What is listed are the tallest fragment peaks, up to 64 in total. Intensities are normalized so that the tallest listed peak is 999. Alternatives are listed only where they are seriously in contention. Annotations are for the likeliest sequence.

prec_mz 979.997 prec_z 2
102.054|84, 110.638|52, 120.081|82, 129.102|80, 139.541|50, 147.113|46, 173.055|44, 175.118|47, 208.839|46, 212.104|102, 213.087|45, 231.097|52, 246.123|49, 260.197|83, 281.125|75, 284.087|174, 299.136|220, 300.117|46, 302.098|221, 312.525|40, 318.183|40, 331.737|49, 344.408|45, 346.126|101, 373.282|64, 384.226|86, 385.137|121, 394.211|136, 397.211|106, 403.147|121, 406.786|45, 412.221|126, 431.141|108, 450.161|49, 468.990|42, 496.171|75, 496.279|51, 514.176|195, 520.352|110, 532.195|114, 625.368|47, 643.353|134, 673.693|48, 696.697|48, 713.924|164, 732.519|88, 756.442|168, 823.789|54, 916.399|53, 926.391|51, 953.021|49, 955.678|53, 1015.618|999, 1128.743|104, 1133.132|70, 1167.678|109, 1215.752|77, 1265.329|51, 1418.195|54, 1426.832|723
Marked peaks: 147.113 is y1, 260.197 is y2, 373.282 is y3, 520.352 is y4, 1015.618 is y9, 1215.752 is y11, 1426.832 is y13, 713.924 is y13++, 302.098 is b3, 431.141 is b4, 532.195 is b5, 129.102 is y1-H2O, 284.087 is b3-H2O, 514.176 is b5-H2O, 102.054 is a1, 403.147 is a4, 173.055 is internal-GD, 212.104 is internal-PN, 213.087 is internal-ET-H2O, 231.097 is internal-ET, 281.125 is internal-PNS-H2O, 299.136 is internal-PNS, 346.126 is internal-DET, 397.211 is internal-IPAD, 412.221 is internal-PNSI, 496.279 is internal-PADIV, 120.081 is Imm-F
Leading candidate: EGDETPNSIPADIVFIIK via the M+1 peak (highly likely, 90%)
Elemental formula: C88H140N20O30; Share of listed intensity explained: 66%; Cleavages seen: 9 of 17; Protein: DnaJ homolog subfamily B member 4 (DNAJB4, Q9UDY4); Residues: 219-236; Precursor neutral mass: 1957.979 Da (M+1 peak); Order not fixed by the main ion series: E1-D3, P6-N7, S8-I9, P10-V14

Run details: The sample was sourced from Homo sapiens. The peptides come from proteins digested with trypsin. Fragment ions were generated by HCD.